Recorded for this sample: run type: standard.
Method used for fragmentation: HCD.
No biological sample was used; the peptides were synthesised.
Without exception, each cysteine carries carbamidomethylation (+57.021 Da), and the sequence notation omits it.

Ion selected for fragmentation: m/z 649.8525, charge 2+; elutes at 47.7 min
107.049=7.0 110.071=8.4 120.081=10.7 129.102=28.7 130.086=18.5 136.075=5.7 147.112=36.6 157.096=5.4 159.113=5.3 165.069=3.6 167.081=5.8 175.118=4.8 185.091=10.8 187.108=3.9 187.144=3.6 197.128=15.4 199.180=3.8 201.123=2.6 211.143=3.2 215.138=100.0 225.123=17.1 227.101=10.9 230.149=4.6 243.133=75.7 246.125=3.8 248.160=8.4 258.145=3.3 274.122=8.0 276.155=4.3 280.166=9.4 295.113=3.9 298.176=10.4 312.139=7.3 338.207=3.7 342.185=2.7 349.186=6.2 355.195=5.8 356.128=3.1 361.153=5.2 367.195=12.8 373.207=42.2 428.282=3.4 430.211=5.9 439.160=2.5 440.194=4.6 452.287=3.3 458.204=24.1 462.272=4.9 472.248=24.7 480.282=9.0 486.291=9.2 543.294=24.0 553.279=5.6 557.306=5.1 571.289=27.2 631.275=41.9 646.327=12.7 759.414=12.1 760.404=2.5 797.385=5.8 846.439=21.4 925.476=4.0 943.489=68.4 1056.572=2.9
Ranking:
1. ELIPSLCLPEK [high]
Chemical formula: C58H99N13O18S; Monoisotopic mass: 1297.6952 Da; Error: -3.6 ppm; Cleavages seen: 8 of 10; Measured neutral mass: 1297.690 Da
Identified fragments:
129.102,y1-H2O
130.086,y1-NH3
147.112,y1
157.096,internal-PS-CO
167.081,internal-PS-H2O
185.091,internal-PS
201.123,internal-SL
211.143,internal-IP
215.138,a2
225.123,b2-H2O
227.101,internal-PE
243.133,b2
246.125,internal-LC-CO
258.145,y2-H2O
274.122,internal-LC
276.155,y2
280.166,internal-IPS-H2O
298.176,internal-IPS
338.207,b3-H2O
355.195,y3-H2O
361.153,internal-SLC
373.207,y3
458.204,internal-PSLC
472.248,y8++
486.291,y4
571.289,internal-PSLCL
646.327,y5
846.439,y7
925.476,y8-H2O
943.489,y8
1056.572,y9